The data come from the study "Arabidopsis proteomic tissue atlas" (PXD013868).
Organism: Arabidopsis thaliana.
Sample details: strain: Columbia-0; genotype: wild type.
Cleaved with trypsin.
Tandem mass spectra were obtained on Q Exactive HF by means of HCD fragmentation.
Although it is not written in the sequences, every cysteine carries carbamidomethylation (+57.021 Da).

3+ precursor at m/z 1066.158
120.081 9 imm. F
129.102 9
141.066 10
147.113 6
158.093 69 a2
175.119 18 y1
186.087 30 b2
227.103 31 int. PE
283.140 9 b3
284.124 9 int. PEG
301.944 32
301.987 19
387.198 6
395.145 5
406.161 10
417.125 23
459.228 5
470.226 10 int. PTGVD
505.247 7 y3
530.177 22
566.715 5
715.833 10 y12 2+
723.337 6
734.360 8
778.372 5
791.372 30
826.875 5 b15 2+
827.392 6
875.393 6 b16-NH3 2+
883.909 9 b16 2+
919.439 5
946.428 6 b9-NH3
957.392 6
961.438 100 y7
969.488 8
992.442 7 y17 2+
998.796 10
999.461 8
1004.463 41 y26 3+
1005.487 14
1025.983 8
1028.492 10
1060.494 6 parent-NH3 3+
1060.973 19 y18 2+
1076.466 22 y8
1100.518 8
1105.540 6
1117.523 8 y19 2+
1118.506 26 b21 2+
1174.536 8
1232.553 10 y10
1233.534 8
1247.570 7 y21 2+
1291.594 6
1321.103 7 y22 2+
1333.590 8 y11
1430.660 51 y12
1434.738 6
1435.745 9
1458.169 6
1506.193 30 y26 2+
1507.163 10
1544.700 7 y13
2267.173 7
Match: NAPEGSFFLLHACAHNPTGVDPTEEQW[+15.9949]R [0.70]